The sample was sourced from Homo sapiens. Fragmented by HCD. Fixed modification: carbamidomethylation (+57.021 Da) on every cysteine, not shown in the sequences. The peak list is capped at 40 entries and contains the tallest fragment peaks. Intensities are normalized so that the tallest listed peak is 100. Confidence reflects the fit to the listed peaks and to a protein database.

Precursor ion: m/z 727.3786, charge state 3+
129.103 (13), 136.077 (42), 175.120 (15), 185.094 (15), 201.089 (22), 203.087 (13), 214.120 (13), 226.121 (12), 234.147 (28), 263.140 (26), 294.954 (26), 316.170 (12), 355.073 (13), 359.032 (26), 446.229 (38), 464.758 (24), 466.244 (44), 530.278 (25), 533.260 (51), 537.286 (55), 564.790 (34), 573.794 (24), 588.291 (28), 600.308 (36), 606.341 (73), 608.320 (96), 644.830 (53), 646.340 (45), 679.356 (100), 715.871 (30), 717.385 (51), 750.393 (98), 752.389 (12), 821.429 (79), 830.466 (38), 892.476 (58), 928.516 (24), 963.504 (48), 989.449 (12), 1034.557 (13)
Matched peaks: 679.356 y7+ | 750.393 y8+ | 608.320 y6+ | 821.429 y9+ | 606.341 b6+ | 892.476 y10+ | 537.286 y5+ | 644.830 b13++ | 963.504 y11+ | 466.244 y4+ | 136.077 Imm-Y | 600.308 b12-H2O++ | 564.790 b11-H2O++ | 715.871 b15++ | 530.278 b10++ | 464.758 b9++ | 928.516 b9+ | 573.794 b11++ | 175.120 y1+ | 214.120 internal AAA | 1034.557 y12+ | 226.121 internal PQ
ID: AGLHNIPPQMSAAAAAAAAAYGR
Match probability: 99%
Mods: none
Theoretical neutral mass: 2179.0957 Da
Mass error: +8.4 ppm
Explained intensity: 68%
Bonds covered: 13 of 22
Protein match: Transducin-like enhancer protein 3 (TLE3, Q04726)
Residues: 390-412
Taxon: Homo sapiens
Order not fixed by the main ion series: A1-I6, P7-Q9, A20-G22